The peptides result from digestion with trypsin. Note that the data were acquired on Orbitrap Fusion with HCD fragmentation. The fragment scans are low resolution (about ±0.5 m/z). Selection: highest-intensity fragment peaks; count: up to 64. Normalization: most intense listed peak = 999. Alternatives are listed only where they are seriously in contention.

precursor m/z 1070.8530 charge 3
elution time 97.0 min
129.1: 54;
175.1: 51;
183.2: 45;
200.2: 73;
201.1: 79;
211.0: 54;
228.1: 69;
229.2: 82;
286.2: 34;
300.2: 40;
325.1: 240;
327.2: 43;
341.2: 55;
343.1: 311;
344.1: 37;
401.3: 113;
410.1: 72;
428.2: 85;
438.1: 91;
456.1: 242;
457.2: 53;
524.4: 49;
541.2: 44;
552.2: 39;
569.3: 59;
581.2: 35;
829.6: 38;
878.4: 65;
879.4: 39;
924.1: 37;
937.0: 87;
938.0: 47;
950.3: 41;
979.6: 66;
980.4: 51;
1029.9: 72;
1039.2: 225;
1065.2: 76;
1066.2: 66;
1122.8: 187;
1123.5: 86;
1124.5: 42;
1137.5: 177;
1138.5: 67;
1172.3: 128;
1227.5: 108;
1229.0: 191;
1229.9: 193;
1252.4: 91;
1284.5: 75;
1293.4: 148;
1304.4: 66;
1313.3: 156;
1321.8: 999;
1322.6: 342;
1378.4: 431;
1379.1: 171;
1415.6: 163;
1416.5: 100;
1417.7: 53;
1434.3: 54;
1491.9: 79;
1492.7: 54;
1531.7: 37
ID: EVNLLGQNVNAWRGEN(deam)YDGTTGSFADLLR - 90%
Modified residues: deamidation on N16
Calculated mass: 3209.5378 Da
Backbone bonds with an ion: 17 of 28
Precursor neutral mass: 3209.537 Da
Residues whose order the peaks leave open: E1-V2, N10-A11, R13-N16, G19-T20, G22-D26
Marked peaks: 175.1 y1, 211.0 b2-H2O, 229.2 b2, 325.1 b3-H2O, 343.1 b3, 401.3 y3, 428.2 a4, 438.1 b4-H2O, 456.1 b4, 457.2 b4 M+1, 552.2 b5-NH3, 878.4 y8, 879.4 y8 M+1, 937.0 y17++, 979.6 y9, 980.4 y9 M+1, 1029.9 y18++, 1122.8 y20++, 1137.5 y11, 1138.5 y11 M+1, 1172.3 y21++, 1229.0 y22++, 1229.9 b23-H2O++, 1252.4 y12, 1293.4 y23++, 1321.8 y24++, 1378.4 y25++, 1415.6 y13, 1416.5 y13 M+1, 1491.9 y27++